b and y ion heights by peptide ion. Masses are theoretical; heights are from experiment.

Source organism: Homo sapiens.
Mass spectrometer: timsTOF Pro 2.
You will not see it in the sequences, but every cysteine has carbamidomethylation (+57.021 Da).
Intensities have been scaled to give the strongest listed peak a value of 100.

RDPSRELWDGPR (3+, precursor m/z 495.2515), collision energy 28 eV
272.135 = 69 <b2>, 329.193 = 67 <y3>, 444.220 = 45 <y4>, 578.281 = 100 <b9++>, 606.791 = 63 <b10++>, 606.810 = 71 <y10++>, 630.299 = 54 <y5>, 664.323 = 81 <y11++>
1040.527 = 31 <b8>

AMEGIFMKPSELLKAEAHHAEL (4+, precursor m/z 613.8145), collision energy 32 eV
332.127 = 36 <b3>, 389.149 = 53 <b4>, 469.241 = 27 <y4>, 503.248 = 53 <b9++>, 503.259 = 51 <y9++>, 559.801 = 73 <y10++>, 606.299 = 65 <y5>, 616.343 = 59 <y11++>
649.301 = 33 <b6>, 677.337 = 19 <y6>, 772.907 = 47 <y14++>, 806.379 = 33 <y7>, 836.954 = 100 <y15++>, 877.416 = 33 <y8>, 888.457 = 28 <b16++>, 902.475 = 68 <y16++>
976.009 = 39 <y17++>, 1005.490 = 9 <b9>, 1005.511 = 27 <y9>, 1061.035 = 49 <b19++>, 1061.062 = 33 <y19++>, 1118.595 = 10 <y10>, 1231.679 = 19 <y11>

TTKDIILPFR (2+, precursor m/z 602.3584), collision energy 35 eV
419.240 = 32 <y3>, 446.225 = 30 <b4>, 532.324 = 100 <y4>, 559.309 = 72 <b5>, 645.408 = 49 <y5>, 672.393 = 5 <b6>, 758.492 = 33 <y6>, 785.477 = 45 <b7>
873.519 = 52 <y7>, 882.529 = 18 <b8>, 1001.614 = 29 <y8>, 1102.662 = 20 <y9>

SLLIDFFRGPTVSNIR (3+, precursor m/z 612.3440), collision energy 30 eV
647.357 = 48 <y11++>, 704.870 = 100 <y12++>, 817.954 = 48 <y14++>, 843.468 = 53 <y8>, 1049.578 = 50 <b9>

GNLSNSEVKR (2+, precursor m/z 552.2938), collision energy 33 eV
285.156 = 64 <b3>, 303.214 = 46 <y2>, 402.282 = 31 <y3>, 531.325 = 64 <y4>, 618.357 = 26 <y5>, 732.400 = 100 <y6>, 801.374 = 72 <b8>, 819.432 = 58 <y7>
932.516 = 34 <y8>

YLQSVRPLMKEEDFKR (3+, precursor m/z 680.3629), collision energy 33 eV
277.155 = 37 <b2>, 405.213 = 47 <b3>, 412.201 = 50 <y6++>, 450.282 = 29 <y3>, 476.248 = 60 <y7++>, 479.279 = 55 <b8++>, 492.245 = 61 <b4>, 541.769 = 35 <y8++>
565.309 = 31 <y4>, 591.314 = 31 <b5>, 646.837 = 45 <y10++>, 673.368 = 69 <b11++>, 694.352 = 34 <y5>, 724.888 = 46 <y11++>, 737.890 = 38 <b12++>, 747.415 = 26 <b6>
774.422 = 49 <y12++>, 795.403 = 41 <b13++>, 817.938 = 88 <y13++>, 823.394 = 25 <y6>, 881.967 = 100 <y14++>, 932.985 = 39 <b15++>, 938.509 = 34 <y15++>, 951.489 = 72 <y7>
957.552 = 28 <b8>, 1082.530 = 34 <y8>, 1088.592 = 43 <b9>, 1292.667 = 36 <y10>

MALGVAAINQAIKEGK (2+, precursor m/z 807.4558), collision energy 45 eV
203.085 = 47 <b2>, 373.190 = 38 <b4>, 461.272 = 58 <y4>, 472.259 = 45 <b5>, 543.296 = 98 <b6>, 574.356 = 100 <y5>, 614.333 = 54 <b7>, 645.393 = 62 <y6>
773.452 = 57 <y7>, 887.495 = 27 <y8>, 1000.579 = 39 <y9>, 1040.556 = 30 <b11>, 1071.616 = 35 <y10>, 1142.653 = 60 <y11>, 1241.721 = 69 <y12>, 1298.743 = 25 <y13>
1411.827 = 23 <y14>

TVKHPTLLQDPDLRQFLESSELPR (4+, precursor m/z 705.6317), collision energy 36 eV
272.172 = 30 <y2>, 332.692 = 42 <b6++>, 385.256 = 36 <y3>, 389.235 = 46 <b7++>, 445.777 = 35 <b8++>, 466.277 = 30 <b4>, 509.806 = 56 <b9++>, 514.298 = 31 <y4>
563.330 = 11 <b5>, 567.319 = 55 <b10++>, 601.330 = 32 <y5>, 664.378 = 40 <b6>, 673.359 = 45 <b12++>, 688.362 = 45 <y6>, 737.904 = 51 <y12++>, 777.462 = 10 <b7>
795.418 = 44 <y13++>, 817.405 = 63 <y7>, 843.944 = 100 <y14++>, 890.546 = 38 <b8>, 901.458 = 34 <y15++>, 930.489 = 32 <y8>, 945.515 = 36 <b16++>, 965.487 = 54 <y16++>
1002.057 = 46 <b17++>, 1018.604 = 27 <b9>, 1022.029 = 32 <y17++>, 1077.557 = 13 <y9>, 1078.571 = 46 <y18++>, 1110.095 = 39 <b19++>, 1133.631 = 28 <b10>, 1205.616 = 9 <y10>
1345.711 = 24 <b12>, 1458.795 = 13 <b13>

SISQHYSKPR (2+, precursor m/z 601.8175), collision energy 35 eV
201.123 = 52 <b2>, 272.172 = 49 <y2>, 288.155 = 35 <b3>, 487.299 = 55 <y4>, 553.273 = 51 <b5>, 650.362 = 89 <y5>, 716.336 = 46 <b6>, 787.421 = 55 <y6>
803.368 = 31 <b7>, 915.480 = 47 <y7>, 931.463 = 17 <b8>, 1002.512 = 100 <y8>, 1115.596 = 15 <y9>

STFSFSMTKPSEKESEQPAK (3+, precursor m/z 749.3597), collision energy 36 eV
315.203 = 79 <y3>, 423.187 = 84 <b4>, 443.261 = 76 <y4>, 570.256 = 67 <b5>, 615.304 = 82 <y11++>, 657.288 = 54 <b6>, 659.336 = 53 <y6>, 679.352 = 57 <y12++>
729.850 = 36 <b13++>, 788.328 = 88 <b7>, 788.378 = 53 <y7>, 795.396 = 56 <y14++>, 838.912 = 57 <y15++>, 889.376 = 34 <b8>, 912.446 = 62 <y16++>, 916.473 = 37 <y8>
955.962 = 100 <y17++>, 1029.496 = 97 <y18++>, 1045.516 = 43 <y9>, 1132.548 = 8 <y10>, 1229.601 = 39 <y11>, 1458.743 = 31 <y13>